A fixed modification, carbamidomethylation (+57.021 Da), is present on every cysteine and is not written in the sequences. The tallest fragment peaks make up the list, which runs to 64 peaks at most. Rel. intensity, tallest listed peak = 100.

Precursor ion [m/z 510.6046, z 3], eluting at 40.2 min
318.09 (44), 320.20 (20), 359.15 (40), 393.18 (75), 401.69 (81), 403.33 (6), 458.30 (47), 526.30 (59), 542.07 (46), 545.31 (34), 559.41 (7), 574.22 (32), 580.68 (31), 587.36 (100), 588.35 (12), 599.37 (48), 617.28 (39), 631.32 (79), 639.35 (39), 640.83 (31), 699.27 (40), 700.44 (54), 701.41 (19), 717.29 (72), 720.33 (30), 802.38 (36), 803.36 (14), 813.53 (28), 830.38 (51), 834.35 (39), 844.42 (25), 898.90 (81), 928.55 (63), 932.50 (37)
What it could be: {"CPSKEDLIELLGR": "90%"}
Mass error: +0.0 ppm; Intensity explained: 30%; Bond coverage: 4 of 12; Taxon: Flavobacterium johnsoniae; Stretches of unproven order: C1-E5, E9-R13
Peak assignments: b6++ = 359.15; y5 = 587.36; y6 = 700.44; b6 = 717.29; a7 = 802.38; y7 = 813.53; b7 = 830.38; y8 = 928.55

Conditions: Material from Flavobacterium johnsoniae was analysed. Proteolysis: trypsin. Spectra were acquired on timsTOF Pro.